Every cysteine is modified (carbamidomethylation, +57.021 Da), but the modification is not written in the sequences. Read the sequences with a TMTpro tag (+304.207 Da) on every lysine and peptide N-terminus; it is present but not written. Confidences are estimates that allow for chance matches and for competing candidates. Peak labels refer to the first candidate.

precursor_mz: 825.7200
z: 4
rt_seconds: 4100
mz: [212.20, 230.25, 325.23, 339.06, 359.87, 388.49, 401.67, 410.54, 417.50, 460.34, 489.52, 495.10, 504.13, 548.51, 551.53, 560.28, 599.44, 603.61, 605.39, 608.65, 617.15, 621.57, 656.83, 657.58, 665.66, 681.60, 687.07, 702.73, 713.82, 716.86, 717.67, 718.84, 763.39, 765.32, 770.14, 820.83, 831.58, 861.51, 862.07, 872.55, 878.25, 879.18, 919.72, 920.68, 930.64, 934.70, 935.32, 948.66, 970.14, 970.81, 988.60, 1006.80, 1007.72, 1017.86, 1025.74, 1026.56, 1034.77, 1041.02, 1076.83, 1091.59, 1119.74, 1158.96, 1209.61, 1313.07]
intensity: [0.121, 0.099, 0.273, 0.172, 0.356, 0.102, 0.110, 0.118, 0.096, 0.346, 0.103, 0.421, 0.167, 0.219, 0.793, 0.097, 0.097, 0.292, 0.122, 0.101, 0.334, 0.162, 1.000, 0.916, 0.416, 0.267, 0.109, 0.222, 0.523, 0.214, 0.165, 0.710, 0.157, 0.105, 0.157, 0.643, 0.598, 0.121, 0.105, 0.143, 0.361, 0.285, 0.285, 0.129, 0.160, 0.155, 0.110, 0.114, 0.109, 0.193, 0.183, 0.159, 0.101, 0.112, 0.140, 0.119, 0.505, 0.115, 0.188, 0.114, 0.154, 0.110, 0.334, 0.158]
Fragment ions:
- 548.51: y(2)
- 861.51: y(5)
- 1017.86: y(6)
- 608.65: y(8) 2+
- 713.82: y(10) 2+
- 770.14: y(11) 2+
- 878.25: y(13) 2+
- 934.70: y(14) 2+
- 970.14: y(15) 2+
- 1034.77: y(16) 2+
- 605.39: b(3)
- 763.39: b(5)
- 919.72: b(7)
- 1006.80: b(8)
- 1119.74: b(9)
- 617.15: b(10) 2+
- 988.60: b(8)-H2O
- 820.83: y(12) 2+ or b(6)
- 1091.59: y(17) 2+ or b(19) 2+
- 1313.07: y(9) or y(22) 2+
- 920.68: b(7) isotope
- 1007.72: b(8) isotope
What it could be: {"EGNASGVSLLEALDTILPPTRPTDKP": 0.90}
Mods: only the fixed ones
Precursor error: +7.2 ppm
Share of listed intensity explained: 31%
Organism: Mus musculus
Observed mass: 3298.851 Da
Order not fixed by the main ion series: E1-N3, A4-S5, G6-V7, D14-T15, L17-P18, P19-T20, P22-D24, K25-P26

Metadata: Source organism: Mus musculus. Experimental condition: material: cerebellum; tmt mix: wild type and Fmr1 knockout. The protease here was trypsin. Setup: Orbitrap Eclipse, HCD. Fragment m/z values are accurate only to about 0.5.